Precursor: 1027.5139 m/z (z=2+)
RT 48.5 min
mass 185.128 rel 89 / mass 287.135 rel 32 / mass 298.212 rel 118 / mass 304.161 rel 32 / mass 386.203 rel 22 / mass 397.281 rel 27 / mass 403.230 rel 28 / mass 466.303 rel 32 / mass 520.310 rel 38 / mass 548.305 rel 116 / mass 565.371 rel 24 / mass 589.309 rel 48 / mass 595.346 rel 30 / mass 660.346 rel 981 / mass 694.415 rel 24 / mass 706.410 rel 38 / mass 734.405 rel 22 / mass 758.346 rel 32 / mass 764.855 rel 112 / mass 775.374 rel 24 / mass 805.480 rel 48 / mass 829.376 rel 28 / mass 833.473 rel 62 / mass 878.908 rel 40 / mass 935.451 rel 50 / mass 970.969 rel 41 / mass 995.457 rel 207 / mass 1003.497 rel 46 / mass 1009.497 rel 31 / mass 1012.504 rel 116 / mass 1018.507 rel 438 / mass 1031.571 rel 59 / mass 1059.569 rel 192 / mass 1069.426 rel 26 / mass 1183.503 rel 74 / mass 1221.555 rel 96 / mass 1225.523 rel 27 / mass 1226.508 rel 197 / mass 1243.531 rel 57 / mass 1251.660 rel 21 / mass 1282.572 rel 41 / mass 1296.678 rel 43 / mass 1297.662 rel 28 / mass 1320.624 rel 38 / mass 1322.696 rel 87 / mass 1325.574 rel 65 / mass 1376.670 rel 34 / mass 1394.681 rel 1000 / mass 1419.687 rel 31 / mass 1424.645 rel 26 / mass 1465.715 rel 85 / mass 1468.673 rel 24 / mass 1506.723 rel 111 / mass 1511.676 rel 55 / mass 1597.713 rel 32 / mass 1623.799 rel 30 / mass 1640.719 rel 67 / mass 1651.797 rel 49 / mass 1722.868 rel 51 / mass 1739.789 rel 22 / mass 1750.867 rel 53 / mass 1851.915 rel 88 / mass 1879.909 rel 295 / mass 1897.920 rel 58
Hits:
1. LALVESVVPEGYDAWVER plus a sodium ion in place of a proton (+21.982 Da), site not determined: fairly confident, 90%
Observed mass: 2053.013 Da
Peak assignments:
304.161,y2 +ER
403.230,y3 +V
589.309,y4 +W
660.346,y5 +A
775.374,y6 +D
995.457,y8 +GY
1221.555,y10 +PE
1320.624,y11 +V
1419.687,y12 +V
1506.723,y13 +S
829.376,y14²⁺ +E(na)
878.908,y15²⁺ +V
935.451,y16²⁺ +L
970.969,y17²⁺ +A
185.128,b2 +LA
298.212,b3 +L
397.281,b4 +V
548.305,b5 +E(na)
734.405,b7 +SV
833.473,b8 +V
1059.569,b10 +PE
1394.681,b13 +GYD
1465.715,b14 +A
1651.797,b15 +W
1750.867,b16 +V
1879.909,b17 +E
287.135,y2-NH3
386.203,y3-NH3
758.346,y6-NH3
1640.719,y14-NH3
1739.789,y15-NH3
1376.670,b13-H2O
520.310,a5
706.410,a7
805.480,a8
1031.571,a10
1623.799,a15
1722.868,a16
1851.915,a17
1018.507,p-H2O²⁺

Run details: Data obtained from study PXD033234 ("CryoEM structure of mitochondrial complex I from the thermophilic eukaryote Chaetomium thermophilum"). organism=Thermochaetoides thermophila. Conditions of this sample: material: purified mitochondrial complex I. Proteins were digested with trypsin. Note that the data were acquired on Orbitrap Fusion Lumos with HCD fragmentation.